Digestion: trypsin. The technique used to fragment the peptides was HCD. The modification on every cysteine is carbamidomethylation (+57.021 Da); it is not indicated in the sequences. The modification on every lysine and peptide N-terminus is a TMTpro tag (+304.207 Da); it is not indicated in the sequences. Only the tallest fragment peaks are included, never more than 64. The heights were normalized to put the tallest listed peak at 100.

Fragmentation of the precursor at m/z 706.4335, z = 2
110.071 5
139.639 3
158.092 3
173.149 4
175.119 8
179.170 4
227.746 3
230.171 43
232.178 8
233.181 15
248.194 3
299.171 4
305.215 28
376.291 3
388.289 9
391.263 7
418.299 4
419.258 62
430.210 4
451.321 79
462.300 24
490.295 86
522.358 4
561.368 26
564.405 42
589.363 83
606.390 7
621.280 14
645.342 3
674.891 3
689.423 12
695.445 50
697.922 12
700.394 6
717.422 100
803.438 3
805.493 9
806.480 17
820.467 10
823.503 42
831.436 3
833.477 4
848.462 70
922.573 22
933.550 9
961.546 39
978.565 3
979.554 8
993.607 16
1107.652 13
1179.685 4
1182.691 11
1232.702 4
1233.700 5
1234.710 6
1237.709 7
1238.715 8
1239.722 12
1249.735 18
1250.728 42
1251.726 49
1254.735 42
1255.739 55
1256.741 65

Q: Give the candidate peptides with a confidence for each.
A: NAVQMLK
Estimated probability: 99%

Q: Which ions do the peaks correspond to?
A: 299.17 int. AVQ | 305.22 cleaved tag | 391.26 a1 | 419.26 b1 | 430.21 int. AVQM | 451.32 y1 | 462.30 a2 | 490.30 b2 | 561.37 a3 | 564.41 y2 | 589.36 b3 | 689.42 a4 | 695.45 y3 | 697.92 prec-NH3++ | 700.39 b4-NH3 | 717.42 b4 | 805.49 y4-H2O | 806.48 y4-NH3 | 820.47 a5 | 823.50 y4 | 831.44 b5-NH3 | 848.46 b5 | 922.57 y5 | 933.55 a6 | 961.55 b6 | 993.61 y6

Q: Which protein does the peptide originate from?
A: 3'-5' RNA helicase YTHDC2 (YTHDC2, Q9H6S0), residues 808 to 814.